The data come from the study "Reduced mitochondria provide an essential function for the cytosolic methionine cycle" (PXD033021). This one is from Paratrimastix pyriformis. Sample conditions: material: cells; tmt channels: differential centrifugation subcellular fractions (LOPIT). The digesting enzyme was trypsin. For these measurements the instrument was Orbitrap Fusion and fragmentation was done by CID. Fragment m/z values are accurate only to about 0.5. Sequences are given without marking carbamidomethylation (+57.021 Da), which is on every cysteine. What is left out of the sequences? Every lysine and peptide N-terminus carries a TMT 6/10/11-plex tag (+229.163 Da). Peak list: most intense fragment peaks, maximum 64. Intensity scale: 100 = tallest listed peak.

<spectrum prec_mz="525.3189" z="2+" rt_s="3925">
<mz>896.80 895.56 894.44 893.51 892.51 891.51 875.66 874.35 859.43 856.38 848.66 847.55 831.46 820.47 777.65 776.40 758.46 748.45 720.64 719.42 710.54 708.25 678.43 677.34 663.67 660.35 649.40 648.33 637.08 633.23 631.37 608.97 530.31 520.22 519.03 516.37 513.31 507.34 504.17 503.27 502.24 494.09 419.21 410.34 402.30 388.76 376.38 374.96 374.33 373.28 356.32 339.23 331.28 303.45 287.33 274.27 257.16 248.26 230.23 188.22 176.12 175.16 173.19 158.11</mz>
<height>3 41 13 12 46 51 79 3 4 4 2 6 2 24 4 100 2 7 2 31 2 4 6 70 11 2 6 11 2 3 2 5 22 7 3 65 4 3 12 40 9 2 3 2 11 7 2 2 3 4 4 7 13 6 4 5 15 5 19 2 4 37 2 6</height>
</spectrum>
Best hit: TAQFVVR
Match confidence: 0.99
Calculated monoisotopic mass: 1048.6232 Da
Error: +0.0 ppm
Explained intensity: 63%
Bond coverage: 6 of 6
Organism: Paratrimastix pyriformis
Fragment annotation: y1 = 175.16, y2 = 274.27, y3 = 373.28, y5 = 648.33, y6 = 719.42, b1 = 331.28, b2 = 402.30, b3 = 530.31, b4 = 677.34, b5 = 776.40, b6 = 875.66, y1-17 = 158.11, y2-17 = 257.16, y3-17 = 356.32, y4-17 = 503.27, y5-17 = 631.37, b3-17 = 513.31, b4-17 = 660.35, b5-18 = 758.46, a3 = 502.24, a5 = 748.45, a6 = 847.55, p-18^2 = 516.37, y4-17 iso1 = 504.17, b4 iso1 = 678.43